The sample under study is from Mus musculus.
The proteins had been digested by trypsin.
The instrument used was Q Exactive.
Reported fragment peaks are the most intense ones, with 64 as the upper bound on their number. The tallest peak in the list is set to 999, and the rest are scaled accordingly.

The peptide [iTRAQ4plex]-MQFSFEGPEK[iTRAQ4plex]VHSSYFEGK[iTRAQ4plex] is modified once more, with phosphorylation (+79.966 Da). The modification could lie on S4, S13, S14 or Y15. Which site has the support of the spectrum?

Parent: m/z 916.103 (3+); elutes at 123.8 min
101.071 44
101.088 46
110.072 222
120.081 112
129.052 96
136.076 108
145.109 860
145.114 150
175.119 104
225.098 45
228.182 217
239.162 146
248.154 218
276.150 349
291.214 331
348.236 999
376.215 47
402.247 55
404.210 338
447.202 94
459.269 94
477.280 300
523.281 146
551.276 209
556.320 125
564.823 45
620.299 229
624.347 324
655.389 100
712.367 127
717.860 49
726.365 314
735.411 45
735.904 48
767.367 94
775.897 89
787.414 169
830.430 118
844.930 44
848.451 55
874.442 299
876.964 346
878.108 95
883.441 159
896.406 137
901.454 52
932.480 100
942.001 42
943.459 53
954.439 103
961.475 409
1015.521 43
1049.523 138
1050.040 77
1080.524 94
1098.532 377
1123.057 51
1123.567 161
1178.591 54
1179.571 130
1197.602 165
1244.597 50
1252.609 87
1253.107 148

With the modification on S4 there is a fit to y13++ at 876.964, y7 at 961.475 and y9 at 1197.602; with it on S13 there is not. Localization to S4 is in line with y6 at 874.442, y13++ at 876.964 and y7 at 961.475; localization to S14 is not. Localization to S4 is in line with y6 at 874.442, y13++ at 876.964 and y7 at 961.475; localization to Y15 is not. Modification site S4, peptide [iTRAQ4plex]-MQFS[Phospho]FEGPEK[iTRAQ4plex]VHSSYFEGK[iTRAQ4plex].

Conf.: 99%
Identified fragments: imm. Q 101.071; imm. H 110.072; imm. F 120.081; imm. Y 136.076; tag ion 145.109; int. HS 225.098; a1 248.154; b1 276.150; y1 291.214; y2 348.236; a2 376.215; int. EK[iTRAQ4plex] 402.247; b2 404.210; y3-H2O 459.269; y3 477.280; a3 523.281; b3 551.276; int. GPEK[iTRAQ4plex] 556.320; b4-H3PO4 620.299; y4 624.347; b10-H3PO4++ 726.365; y10++ 735.411; b5-H3PO4 767.367; b11-H3PO4++ 775.897; y5 787.414; y12++ 848.451; y6 874.442; y13++ 876.964; p-H3PO4+++ 883.441; b6-H3PO4 896.406; y14-H2O++ 932.480; y7-H2O 943.459; y7 961.475; y16-H3PO4++ 1049.523; y8-H2O 1080.524; y8 1098.532; y17-H3PO4++ 1123.057; y9 1197.602